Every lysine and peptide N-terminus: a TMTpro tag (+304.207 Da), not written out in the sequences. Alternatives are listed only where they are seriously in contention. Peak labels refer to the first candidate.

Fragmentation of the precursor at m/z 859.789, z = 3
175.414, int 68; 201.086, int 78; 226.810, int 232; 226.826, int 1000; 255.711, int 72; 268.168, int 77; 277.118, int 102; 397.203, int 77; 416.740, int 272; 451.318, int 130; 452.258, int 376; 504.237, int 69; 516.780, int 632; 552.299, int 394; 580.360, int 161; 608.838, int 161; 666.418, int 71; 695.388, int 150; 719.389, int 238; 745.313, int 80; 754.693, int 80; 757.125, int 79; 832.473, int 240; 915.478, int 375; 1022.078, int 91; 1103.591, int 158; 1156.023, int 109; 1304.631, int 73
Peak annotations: 451.318 is y1 +K, 580.360 is y2 +E, 695.388 is y3 +D, 915.478 is y5 +GY, 719.389 is b4, 832.473 is b5 +I, 1103.591 is b8 +AEA
Suggested sequence: TSPEIAEAIFEVAGYDEK (probable)
Calculated monoisotopic mass: 2576.3507 Da
Intensity explained: 26%
Backbone bonds with an ion: 7 of 17
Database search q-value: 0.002
Precursor neutral mass: 2576.345 Da
Order taken from the database: T1-E4, A6-A8, I9-A13, G14-Y15

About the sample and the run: Proteins were cut into peptides with trypsin. The data come from Orbitrap Fusion Lumos.